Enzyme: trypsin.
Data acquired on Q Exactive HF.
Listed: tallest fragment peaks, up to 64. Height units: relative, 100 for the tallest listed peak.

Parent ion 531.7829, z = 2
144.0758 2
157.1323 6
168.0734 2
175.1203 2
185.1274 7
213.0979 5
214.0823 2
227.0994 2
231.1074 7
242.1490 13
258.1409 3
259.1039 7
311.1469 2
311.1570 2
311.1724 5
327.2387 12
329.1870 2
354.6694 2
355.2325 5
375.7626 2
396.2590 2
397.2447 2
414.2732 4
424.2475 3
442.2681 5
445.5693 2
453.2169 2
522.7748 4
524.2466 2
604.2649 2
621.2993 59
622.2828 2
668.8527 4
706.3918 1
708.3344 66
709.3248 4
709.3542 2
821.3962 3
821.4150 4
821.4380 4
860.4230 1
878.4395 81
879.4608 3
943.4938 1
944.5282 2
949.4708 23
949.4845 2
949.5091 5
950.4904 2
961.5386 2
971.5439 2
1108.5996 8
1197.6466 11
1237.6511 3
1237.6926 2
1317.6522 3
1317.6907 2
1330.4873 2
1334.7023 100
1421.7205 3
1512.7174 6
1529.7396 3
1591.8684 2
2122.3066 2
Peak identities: y1 175.12, y3 453.22, y4 524.25, y5 621.30, y5++ 311.16, y6 708.33, y6++ 354.67, y7 821.42, y8 878.44, y9 949.47, b2 185.13, b3 242.15, b4 355.23, b5 442.27, y5-NH3 604.26, y8-H2O 860.42, b5-H2O 424.25, a2 157.13, a4 327.24, a5 414.27, parent-H2O++ 522.77
Top candidate: LAGLSPAYDR
Probability correct: 99%
PTMs: none
Elemental formula: C47H75N13O15
Precursor error: +0.6 ppm
Explained intensity: 57%
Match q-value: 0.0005
Order not fixed by the main ion series: Y8-D9